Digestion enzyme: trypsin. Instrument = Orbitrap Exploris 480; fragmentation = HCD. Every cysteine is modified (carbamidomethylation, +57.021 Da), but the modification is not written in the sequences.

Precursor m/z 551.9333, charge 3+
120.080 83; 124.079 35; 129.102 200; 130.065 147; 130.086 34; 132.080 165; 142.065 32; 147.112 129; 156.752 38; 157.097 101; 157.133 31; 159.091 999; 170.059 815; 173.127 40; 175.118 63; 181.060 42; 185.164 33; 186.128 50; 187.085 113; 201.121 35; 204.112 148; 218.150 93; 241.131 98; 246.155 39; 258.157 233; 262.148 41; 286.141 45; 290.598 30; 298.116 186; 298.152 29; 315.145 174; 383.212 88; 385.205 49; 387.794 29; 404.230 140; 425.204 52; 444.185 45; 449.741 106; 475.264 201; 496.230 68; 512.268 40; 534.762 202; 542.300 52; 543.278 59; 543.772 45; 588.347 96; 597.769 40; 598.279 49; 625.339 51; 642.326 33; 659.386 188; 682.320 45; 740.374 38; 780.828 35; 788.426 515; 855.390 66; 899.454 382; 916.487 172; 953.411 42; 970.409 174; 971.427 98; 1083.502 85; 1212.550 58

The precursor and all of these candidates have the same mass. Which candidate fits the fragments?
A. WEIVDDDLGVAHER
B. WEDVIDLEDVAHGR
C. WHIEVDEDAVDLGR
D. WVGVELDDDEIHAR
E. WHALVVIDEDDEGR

The answer is D, WVGVELDDDEIHAR.

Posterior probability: 99%
Peak labels: y1 at 175.118, y2 at 246.155, y3 at 383.212, y5 at 625.339, y7 at 855.390, y8 at 970.409, y9 at 1083.502, y10 at 1212.550, y10-H2O(2+) at 597.769, a2 at 258.157, internal GVE at 286.141, internal VGVE at 385.205, imm W at 159.091